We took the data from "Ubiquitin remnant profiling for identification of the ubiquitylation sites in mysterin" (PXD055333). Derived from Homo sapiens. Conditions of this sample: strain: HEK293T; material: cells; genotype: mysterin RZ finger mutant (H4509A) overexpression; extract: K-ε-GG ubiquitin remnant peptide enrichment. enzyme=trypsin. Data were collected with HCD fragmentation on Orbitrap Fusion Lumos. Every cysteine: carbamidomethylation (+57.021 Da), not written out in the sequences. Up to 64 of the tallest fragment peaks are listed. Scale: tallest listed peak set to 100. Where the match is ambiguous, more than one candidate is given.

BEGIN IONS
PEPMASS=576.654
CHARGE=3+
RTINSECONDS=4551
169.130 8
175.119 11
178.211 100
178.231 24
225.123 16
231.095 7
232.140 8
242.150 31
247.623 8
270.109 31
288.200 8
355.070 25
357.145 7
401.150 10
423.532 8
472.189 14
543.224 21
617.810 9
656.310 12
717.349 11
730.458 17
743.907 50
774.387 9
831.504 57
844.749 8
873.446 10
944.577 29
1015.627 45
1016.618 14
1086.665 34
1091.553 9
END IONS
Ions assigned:
- y1 +R, 175.119
- y2 +L, 288.200
- y5 +TK[+114.0429]V, 730.458
- y6 +T, 831.504
- y7 +I, 944.577
- y8 +A, 1015.627
- y9 +A, 1086.665
- y13^2, 743.907
- b2 +LQ, 242.150
- b2-NH3, 225.123
- internal PGD, 270.109
- internal PGDM, 401.150
- internal PGDMA, 472.189
- internal PGDMAA, 543.224
Best match: LQPGDMAAITTK[+114.0429]VLR - 0.99
Molecular formula: C74H130N22O23S; Bond coverage: 8 of 14; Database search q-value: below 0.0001; Protein: Superkiller complex protein 2 (SKIC2, Q15477); Residues: 920-934; Protein's organism: Homo sapiens; Neutral mass: 1726.940 Da